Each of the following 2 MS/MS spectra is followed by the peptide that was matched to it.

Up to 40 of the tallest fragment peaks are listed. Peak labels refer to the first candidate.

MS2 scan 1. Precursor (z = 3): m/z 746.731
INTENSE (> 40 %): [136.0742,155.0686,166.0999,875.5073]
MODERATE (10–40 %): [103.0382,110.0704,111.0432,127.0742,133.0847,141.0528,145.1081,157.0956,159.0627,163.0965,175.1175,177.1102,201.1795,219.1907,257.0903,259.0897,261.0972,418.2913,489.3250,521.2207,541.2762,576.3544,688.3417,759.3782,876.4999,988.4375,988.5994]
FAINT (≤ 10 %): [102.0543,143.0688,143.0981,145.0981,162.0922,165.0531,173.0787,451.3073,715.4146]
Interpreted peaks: [(175.12, "y(1) +R"), (541.28, "y(5)"), (688.34, "y(6) +F"), (759.38, "y(7) +A"), (988.44, "y(9) +ND"), (418.29, "b(1) +[iTRAQ8plex]-L"), (489.33, "b(2) +A"), (576.35, "b(3) +S"), (875.51, "b(6) +LAD"), (988.60, "b(7) +L"), (110.07, "imm. H"), (136.07, "imm. Y")]
Proposed peptides: {"[iTRAQ8plex]-LASLADLYVNDAFGTAHR": "confident, 99%"}

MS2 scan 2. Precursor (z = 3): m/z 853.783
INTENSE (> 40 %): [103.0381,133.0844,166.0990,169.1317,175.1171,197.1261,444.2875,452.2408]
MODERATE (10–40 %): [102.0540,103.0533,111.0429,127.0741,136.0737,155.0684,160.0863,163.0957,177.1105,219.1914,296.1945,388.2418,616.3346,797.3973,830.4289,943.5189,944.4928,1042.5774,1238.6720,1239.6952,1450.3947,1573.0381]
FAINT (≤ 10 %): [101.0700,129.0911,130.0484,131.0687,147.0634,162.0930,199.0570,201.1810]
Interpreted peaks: [(175.12, "y(1) +R"), (444.29, "y(4) +GIV"), (616.33, "y(6) +GD"), (830.43, "y(8) +VD"), (943.52, "y(9) +L"), (1042.58, "y(10) +V"), (452.24, "b(1) +[iTRAQ8plex]-M[Oxidation]"), (296.19, "int PVV"), (102.05, "imm. E")]
Proposed peptides: {"[iTRAQ8plex]-M[Oxidation]PTFFETFPVVLVDGDGIVR": "fairly confident, 90%"}

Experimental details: enzyme=trypsin. Acquisition: HCD on Q Exactive HF.